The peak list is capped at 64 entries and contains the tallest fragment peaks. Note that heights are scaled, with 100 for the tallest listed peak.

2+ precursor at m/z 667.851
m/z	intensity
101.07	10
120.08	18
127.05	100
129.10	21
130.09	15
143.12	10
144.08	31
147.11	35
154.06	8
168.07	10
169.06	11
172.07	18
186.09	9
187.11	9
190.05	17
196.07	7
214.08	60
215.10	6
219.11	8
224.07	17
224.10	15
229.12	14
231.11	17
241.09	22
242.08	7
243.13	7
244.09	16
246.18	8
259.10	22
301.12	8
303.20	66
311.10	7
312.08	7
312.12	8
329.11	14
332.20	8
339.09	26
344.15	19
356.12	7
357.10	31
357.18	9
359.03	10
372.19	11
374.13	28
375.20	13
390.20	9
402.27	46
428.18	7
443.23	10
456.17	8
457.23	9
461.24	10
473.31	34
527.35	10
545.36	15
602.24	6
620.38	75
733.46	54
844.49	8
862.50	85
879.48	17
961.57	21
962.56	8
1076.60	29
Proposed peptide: [Carbamidomethyl]-NSDVEIFAVGVK
Reliability: 0.75
Runners-up: something unlisted - 0.25
Precursor neutral mass: 1333.687 Da
Ions assigned: 120.08 (immonium F); 129.10 (y1-H2O); 130.09 (y1-NH3); 144.08 (a1); 147.11 (y1); 172.07 (b1); 187.11 (internal-DV-CO); 215.10 (internal-DV); 219.11 (internal-FA); 229.12 (internal-VE); 231.11 (a2); 241.09 (b2-H2O); 242.08 (b2-NH3); 243.13 (internal-EI); 246.18 (y2); 259.10 (b2); 303.20 (y3); 332.20 (internal-IFA); 344.15 (internal-DVE); 356.12 (b3-H2O); 357.10 (b3-NH3); 372.19 (internal-EIF-H2O); 374.13 (b3); 375.20 (internal-FAVG); 390.20 (internal-EIF); 402.27 (y4); 456.17 (b4-NH3); 457.23 (internal-DVEI); 461.24 (internal-EIFA); 473.31 (y5); 602.24 (b5); 620.38 (y6); 733.46 (y7); 844.49 (y8-H2O); 862.50 (y8); 961.57 (y9); 1076.60 (y10)

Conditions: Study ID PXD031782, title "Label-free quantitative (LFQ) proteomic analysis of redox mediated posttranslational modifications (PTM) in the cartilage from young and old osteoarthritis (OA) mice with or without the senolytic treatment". Derived from Mus musculus. The study asks whether intra-articular senolytic treatment (UBX0101, a p53/MDM2 interaction inhibitor) changes oxidative post-translational modifications (advanced glycation and lipoxidation end products) and protein abundance in knee joint cartilage of young and aged mice with surgically induced osteoarthritis. Young (10 week) and aged (19 month) male mice received anterior cruciate ligament transection and then vehicle or UBX0101 injections, and cartilage proteins were analysed by label-free proteomics. Sample details: strain: C57BL/6; material: knee joint cartilage; health: osteoarthritis (anterior cruciate ligament transection). Proteolysis was carried out with trypsin. The spectra were recorded on Q Exactive HF.